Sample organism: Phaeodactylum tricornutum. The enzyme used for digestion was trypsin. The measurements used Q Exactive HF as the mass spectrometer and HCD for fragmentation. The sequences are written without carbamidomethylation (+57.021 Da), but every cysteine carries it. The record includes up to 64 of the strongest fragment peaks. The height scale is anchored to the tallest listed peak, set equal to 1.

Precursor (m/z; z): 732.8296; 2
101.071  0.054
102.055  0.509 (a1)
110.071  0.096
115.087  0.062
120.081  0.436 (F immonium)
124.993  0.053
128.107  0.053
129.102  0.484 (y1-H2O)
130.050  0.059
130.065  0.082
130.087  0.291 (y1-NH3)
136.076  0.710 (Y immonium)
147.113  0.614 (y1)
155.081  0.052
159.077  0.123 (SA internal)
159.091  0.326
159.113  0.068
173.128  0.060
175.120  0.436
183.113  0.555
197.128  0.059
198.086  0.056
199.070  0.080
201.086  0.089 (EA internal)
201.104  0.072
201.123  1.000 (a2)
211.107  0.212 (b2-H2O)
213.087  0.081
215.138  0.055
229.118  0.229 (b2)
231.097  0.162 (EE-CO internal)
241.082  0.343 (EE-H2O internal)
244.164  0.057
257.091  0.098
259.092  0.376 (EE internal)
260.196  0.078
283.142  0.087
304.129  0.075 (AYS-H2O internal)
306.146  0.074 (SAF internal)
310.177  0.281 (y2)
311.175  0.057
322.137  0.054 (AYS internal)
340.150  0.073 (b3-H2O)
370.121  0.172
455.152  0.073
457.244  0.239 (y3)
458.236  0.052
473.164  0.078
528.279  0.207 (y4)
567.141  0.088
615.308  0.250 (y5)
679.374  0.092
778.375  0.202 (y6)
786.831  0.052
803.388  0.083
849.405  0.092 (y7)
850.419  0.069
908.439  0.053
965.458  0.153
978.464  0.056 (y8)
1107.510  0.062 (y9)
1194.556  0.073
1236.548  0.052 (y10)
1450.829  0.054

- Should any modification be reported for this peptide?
  The answer is no.

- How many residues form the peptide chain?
  Its length is 12 residues.

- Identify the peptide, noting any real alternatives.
  1. EVEEEAYSAFYK [0.99]

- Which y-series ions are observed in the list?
  y1, y2, y3, y4, y5, y6, y7, y8, y9 and y10.

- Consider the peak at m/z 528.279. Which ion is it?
  m/z: 528.279 | Ion: y4 | Description: the last 4 residues (AFYK), charge 1+